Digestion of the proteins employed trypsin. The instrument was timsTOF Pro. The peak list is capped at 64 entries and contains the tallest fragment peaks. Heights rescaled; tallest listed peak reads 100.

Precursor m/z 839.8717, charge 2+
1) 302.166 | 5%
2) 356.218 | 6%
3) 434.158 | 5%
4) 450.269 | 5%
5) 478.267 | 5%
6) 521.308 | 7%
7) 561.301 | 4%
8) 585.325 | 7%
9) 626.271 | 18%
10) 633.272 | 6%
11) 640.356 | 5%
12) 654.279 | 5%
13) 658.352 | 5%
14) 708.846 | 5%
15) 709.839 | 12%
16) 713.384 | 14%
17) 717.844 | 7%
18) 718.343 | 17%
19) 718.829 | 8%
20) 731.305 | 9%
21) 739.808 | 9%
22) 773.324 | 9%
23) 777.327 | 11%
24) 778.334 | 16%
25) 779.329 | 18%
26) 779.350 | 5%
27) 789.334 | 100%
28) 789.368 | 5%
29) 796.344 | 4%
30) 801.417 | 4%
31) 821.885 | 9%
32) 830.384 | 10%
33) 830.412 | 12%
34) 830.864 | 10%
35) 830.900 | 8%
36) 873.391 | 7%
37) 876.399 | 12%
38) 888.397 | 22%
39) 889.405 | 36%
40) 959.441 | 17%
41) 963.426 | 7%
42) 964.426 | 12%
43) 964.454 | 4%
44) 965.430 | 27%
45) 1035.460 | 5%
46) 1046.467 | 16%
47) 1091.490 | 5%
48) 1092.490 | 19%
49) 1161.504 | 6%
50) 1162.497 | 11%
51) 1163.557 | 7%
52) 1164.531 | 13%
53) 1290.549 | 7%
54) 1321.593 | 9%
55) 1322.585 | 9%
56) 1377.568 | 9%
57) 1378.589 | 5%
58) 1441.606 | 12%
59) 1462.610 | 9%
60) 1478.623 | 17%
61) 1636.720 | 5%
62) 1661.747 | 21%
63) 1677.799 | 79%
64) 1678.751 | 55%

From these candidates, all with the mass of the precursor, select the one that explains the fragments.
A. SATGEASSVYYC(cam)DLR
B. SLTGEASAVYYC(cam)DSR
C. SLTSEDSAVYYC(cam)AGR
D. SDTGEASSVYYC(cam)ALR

Option C, SLTSEDSAVYYC(cam)AGR. Matching the b and y ions to the spectrum gives 3 for A, 5 for B, 13 for C and 1 for D.

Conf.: 0.99
Interpreted peaks:
302.166: b3
626.271: y5
633.272: b6
731.305: y13-NH3 2+
739.808: y13 2+
773.324: b8-H2O
789.334: y6
796.344: y14 2+
830.864: precursor-H2O 2+
888.397: y7
959.441: y8
1035.460: b10-H2O
1046.467: y9
1161.504: y10
1290.549: y11
1377.568: y12
1478.623: y13
Apparently also in the isolation window: EILGTAQSVGC(cam)NVDGR, charge 2, m/z 838.40; its peaks: b3 356.218, b6 585.325, b7 713.384, y7 777.327, y8 876.399, y9 963.426, y10 1091.490